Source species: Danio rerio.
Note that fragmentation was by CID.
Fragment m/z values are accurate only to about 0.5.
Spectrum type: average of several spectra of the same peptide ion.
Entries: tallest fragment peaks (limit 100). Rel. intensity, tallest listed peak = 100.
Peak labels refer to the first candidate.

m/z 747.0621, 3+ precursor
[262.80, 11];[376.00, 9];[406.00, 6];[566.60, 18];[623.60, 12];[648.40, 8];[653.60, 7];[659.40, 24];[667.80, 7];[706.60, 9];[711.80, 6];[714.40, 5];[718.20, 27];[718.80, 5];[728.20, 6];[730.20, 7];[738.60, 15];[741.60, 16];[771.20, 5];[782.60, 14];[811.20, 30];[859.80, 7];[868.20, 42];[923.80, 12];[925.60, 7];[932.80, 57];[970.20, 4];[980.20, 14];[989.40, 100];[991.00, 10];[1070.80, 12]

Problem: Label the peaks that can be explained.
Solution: {"y7++": 406.00, "y10++ +PPQ": 566.60, "y12++ +SN": 667.80, "y13++ +T": 718.20, "y14++ +E": 782.60, "y15++ +G": 811.20, "y16++ +N": 868.20, "y17++ +E": 932.80, "y18++ +L": 989.40, "y19++ +Y": 1070.80, "y19+++": 714.40, "b3 +VYL": 376.00, "y18-H2O++": 980.20, "b6-NH3": 659.40, "b13-H2O++": 706.60, "a6": 648.40, "y17-H2O++ or y17-NH3++": 923.80}

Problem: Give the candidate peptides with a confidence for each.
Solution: VYLENGETSNPPQPTVRPLK
How sure: 99%

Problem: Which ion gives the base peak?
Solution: The ion y18++ gives the peak at m/z 989.40; it corresponds to the last 18 residues (LENGETSNPPQPTVRPLK), charge 2+.